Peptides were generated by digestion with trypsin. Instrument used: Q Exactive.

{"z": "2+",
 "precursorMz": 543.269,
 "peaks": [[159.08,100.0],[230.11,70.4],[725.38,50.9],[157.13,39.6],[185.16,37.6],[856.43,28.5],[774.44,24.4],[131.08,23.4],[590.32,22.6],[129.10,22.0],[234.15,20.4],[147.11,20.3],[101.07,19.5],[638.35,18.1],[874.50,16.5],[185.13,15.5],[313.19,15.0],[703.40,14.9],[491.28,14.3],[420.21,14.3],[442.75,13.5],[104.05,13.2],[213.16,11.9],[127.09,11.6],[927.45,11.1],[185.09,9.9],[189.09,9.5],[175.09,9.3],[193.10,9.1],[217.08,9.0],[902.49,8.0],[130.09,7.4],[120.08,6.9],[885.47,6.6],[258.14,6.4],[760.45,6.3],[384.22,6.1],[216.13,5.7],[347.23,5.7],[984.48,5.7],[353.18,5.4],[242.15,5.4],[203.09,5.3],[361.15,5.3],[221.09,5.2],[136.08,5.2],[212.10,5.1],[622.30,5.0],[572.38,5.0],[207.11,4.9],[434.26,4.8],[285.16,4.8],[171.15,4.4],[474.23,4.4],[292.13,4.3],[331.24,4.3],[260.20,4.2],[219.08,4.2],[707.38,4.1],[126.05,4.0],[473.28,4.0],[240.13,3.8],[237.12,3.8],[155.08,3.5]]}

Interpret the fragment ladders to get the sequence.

The precursor ion (m/z 543.269, charge 2+) has a neutral mass of 1084.523 Da.

y ions: C-terminus first, starting mass water plus a proton (19.018):
y1 147.11: +128.09 = K
y2 234.15: +87.04 = S
y3 347.23: +113.08 = L/I
y4 434.26: +87.03 = S
y5 491.28: +57.02 = G
y6 638.35: +147.07 = F
y7 725.38: +87.03 = S
y8 856.43: +131.05 = M
y 984.48: +128.05 = tentatively Q, or A + G, order unknown
From: last y ion; to: whole peptide (MH+); difference: 101.05 = T

b series, read from the N-terminus, beginning at a proton (1.007):
b2 159.08: +158.07 = tentatively A + S, or G + T, order unknown
b3 230.11: +71.03 = A
b4 361.15: +131.04 = M

Given the precursor mass, the b ion at 159.08 and the y ion at 984.48 break bonds that are 57.02 apart: G

The match is the peptide TGAMSFGSLSK. Its calculated mass is 1084.522 Da. The steps do not tell L from I, so the letters chosen there are not shown by the ladders.

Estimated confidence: secure
Assignments: 159.08 = b(2) | 230.11 = b(3) | 725.38 = y(7) | 856.43 = y(8) | 131.08 = a(2) | 129.10 = y(1)-H2O | 234.15 = y(2) | 147.11 = y(1) | 638.35 = y(6) | 491.28 = y(5) | 104.05 = M immonium | 175.09 = internal AM-CO | 130.09 = y(1)-NH3 | 120.08 = F immonium | 258.14 = internal GSL | 216.13 = y(2)-H2O | 347.23 = y(3) | 984.48 = y(10) | 203.09 = internal AM | 361.15 = b(4) | 212.10 = b(3)-H2O | 434.26 = y(4) | 292.13 = internal SFG | 219.08 = internal MS | 707.38 = y(7)-H2O | 473.28 = y(5)-H2O | 240.13 = internal GSL-H2O